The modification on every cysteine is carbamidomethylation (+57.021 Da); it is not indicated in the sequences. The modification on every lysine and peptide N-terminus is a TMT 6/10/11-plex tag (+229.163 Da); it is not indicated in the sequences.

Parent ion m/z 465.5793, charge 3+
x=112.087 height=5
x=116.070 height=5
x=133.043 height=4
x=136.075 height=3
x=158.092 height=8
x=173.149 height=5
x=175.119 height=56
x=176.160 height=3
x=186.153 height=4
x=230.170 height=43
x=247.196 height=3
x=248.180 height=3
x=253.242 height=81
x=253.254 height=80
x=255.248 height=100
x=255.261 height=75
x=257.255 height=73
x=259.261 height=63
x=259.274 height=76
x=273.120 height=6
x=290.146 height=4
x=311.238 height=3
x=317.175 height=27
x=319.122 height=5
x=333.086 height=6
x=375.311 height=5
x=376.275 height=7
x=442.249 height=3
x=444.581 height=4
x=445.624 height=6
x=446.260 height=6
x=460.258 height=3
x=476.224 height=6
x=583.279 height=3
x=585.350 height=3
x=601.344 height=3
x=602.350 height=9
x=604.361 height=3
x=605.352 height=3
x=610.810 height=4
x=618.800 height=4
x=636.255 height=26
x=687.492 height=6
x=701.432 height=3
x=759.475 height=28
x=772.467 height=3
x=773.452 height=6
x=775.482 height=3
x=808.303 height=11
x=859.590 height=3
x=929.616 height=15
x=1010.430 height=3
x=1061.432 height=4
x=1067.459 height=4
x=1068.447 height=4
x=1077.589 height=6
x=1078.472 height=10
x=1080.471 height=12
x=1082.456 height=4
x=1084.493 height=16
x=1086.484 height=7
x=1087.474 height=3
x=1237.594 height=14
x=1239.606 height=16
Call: KGDCWDR
Reliability: 90%
Competing matches: none found
Calculated mass: 1393.7178 Da
Mass error: -1.2 ppm
Share of listed intensity explained: 20%
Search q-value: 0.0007
Species: Mytilus galloprovincialis
Observed mass: 1393.716 Da
Peaks accounted for:
  112.087 R-NH3 immonium
  133.043 C(cam) immonium
  158.092 y(1)-NH3
  175.119 y(1)
  230.170 whole tag
  273.120 y(2)-NH3
  290.146 y(2)
  460.258 b(4)++
  476.224 y(3)
  610.810 b(6)++
  636.255 y(4)
  759.475 b(3)
  808.303 y(6)

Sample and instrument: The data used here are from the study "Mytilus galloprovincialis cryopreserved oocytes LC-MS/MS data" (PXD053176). Sample from Mytilus galloprovincialis. For digestion, trypsin was used. The instrument in this experiment was LTQ Orbitrap Elite.